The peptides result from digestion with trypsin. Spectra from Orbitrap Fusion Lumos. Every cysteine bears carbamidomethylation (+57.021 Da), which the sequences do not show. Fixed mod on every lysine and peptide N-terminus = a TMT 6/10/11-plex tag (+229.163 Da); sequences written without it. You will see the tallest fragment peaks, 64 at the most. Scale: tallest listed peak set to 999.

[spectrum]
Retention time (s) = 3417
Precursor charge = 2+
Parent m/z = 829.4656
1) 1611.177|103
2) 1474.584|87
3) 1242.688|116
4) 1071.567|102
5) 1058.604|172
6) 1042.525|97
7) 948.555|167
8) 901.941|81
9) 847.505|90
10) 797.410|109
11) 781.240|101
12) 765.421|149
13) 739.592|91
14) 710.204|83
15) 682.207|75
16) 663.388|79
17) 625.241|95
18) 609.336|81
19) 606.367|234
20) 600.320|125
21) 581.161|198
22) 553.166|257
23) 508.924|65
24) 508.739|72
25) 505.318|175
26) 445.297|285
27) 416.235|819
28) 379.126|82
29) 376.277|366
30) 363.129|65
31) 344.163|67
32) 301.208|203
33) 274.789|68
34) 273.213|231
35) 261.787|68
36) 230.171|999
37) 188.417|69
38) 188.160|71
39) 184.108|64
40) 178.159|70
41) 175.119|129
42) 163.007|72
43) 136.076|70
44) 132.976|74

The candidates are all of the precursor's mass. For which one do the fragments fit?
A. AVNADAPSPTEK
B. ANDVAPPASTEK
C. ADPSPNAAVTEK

Answer: C
b and y ions matched to peaks: 4 for A, 4 for B and 9 for C.

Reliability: 0.99
Interpreted peaks: y1 +K (376.28) | y2 +E (505.32) | y3 +T (606.37) | y6 +AAV (847.51) | y8 +PN (1058.60) | y10 +PS (1242.69) | b1 +A (301.21) | b2 +D (416.24) | b4 +PS (600.32) | a1 (273.21) | whole tag (230.17)